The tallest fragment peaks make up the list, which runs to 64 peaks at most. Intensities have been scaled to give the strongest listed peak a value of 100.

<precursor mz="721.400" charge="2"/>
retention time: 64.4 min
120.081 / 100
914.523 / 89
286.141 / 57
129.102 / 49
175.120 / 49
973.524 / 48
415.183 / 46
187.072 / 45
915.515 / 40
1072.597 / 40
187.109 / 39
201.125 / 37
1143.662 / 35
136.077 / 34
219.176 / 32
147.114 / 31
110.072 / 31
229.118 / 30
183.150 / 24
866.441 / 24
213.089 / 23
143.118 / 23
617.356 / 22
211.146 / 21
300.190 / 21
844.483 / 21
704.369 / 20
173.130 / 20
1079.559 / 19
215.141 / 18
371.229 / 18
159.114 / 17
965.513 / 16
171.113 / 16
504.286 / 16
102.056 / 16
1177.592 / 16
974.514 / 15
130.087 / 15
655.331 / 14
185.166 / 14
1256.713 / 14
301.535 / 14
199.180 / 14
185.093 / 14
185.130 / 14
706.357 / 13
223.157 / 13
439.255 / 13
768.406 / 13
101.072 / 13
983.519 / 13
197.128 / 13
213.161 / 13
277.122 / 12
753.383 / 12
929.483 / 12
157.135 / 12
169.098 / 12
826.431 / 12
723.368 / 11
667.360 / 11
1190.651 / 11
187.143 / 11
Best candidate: (+27.99)-SLGEIPIVESEIK, probability 85%; alternatively anything else, probability 15%
Protein match: Coatomer subunit beta (COPB1, P53618) | Residues: 482-494 | Observed mass: 1440.785 Da | Residues whose order the peaks leave open: S1-L2, P6-I12
Ion assignments:
102.056  Imm-E
129.102  y1-H2O
130.087  y1-NH3
147.114  y1
201.125  a2
229.118  b2
286.141  b3
371.229  y3-H2O
415.183  b4
439.255  internal-PIVE
655.331  internal-PIVESE
914.523  y8

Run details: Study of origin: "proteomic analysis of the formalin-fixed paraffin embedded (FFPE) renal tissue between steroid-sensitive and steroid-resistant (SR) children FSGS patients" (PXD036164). In terms of species, the sample is from Homo sapiens. Sample details: material: kidney biopsy, formalin-fixed paraffin-embedded; clinical group: focal segmental glomerulosclerosis (children). The proteins underwent trypsin digestion. Fragmentation: HCD; instrument: Q Exactive HF.